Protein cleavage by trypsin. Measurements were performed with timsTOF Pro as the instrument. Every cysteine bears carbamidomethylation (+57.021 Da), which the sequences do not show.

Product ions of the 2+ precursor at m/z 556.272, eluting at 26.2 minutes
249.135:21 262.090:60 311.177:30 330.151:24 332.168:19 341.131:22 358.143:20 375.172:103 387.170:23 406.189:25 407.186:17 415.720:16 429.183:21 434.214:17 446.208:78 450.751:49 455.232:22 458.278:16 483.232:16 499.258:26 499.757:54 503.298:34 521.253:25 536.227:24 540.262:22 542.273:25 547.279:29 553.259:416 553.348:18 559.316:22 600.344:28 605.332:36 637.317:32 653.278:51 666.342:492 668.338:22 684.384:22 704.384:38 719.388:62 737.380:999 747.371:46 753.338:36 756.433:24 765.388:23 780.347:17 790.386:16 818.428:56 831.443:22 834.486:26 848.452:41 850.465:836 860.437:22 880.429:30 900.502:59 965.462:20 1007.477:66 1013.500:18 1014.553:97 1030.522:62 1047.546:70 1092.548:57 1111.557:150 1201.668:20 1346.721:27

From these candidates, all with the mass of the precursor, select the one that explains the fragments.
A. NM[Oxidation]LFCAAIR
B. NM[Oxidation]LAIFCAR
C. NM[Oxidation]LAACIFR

Option B, NM[Oxidation]LAIFCAR.

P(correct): 99%
Annotation:
- y6, 737.380
- y7, 850.465
- y5, 666.342
- y4, 553.259
- b3, 375.172
- b4, 446.208
- b2, 262.090
- y8++, 499.258
- y3, 406.189
- b5-NH3, 542.273
- y4-NH3, 536.227
- b4-NH3, 429.183
- b3-NH3, 358.143
- internal M[Oxidation]LA, 332.168